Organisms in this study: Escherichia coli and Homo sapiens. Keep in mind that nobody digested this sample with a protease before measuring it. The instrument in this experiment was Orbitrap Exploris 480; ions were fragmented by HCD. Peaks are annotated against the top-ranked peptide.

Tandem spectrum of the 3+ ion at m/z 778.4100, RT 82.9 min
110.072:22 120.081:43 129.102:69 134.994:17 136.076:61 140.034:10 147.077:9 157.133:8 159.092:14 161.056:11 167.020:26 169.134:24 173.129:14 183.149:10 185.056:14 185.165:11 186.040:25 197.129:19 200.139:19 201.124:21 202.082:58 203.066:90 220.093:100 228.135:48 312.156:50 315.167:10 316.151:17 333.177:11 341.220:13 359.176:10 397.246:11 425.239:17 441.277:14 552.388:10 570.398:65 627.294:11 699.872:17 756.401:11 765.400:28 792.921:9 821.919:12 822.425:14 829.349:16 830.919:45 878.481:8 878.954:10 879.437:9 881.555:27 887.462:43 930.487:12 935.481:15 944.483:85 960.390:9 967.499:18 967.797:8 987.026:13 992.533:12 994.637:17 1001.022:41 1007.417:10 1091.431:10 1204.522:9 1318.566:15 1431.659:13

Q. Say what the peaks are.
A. 220.093 [y2 +NS], 333.177 [y3 +I], 129.102 [b2^2 +KK], 570.398 [b5 +ISI], 881.555 [b8 +PVD], 441.277 [b8^2], 994.637 [b9 +I], 699.872 [b13^2], 765.400 [b14^2 +M], 830.919 [b15^2 +M], 887.462 [b16^2 +L], 944.483 [b17^2 +N], 1001.022 [b18^2 +I], 202.082 [y2-H2O], 203.066 [y2-NH3], 315.167 [y3-H2O], 316.151 [y3-NH3], 552.388 [b5-H2O], 756.401 [b14-H2O^2], 821.919 [b15-H2O^2], 878.954 [b16-NH3^2], 169.134 [PV-CO internal], 173.129 [IS-CO internal], 197.129 [PV internal], 200.139 [LN-CO internal], 201.124 [IS internal], 228.135 [LN internal], 312.156 [PVD internal], 341.220 [LNI internal], 359.176 [MLN internal], 397.246 [SIPV internal], 425.239 [IPVD internal], 822.425 [b15-H2O^2 iso1]

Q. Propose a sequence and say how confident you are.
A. KKISIPVDISDSDMMLNIINS, confident, 99%

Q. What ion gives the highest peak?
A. Identity of m/z 220.093: y2 - the last 2 residues (NS), charge 1+.

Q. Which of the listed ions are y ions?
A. y2 and y3.

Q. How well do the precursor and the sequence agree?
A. The expected m/z is 778.4079, making the error +2.7 ppm.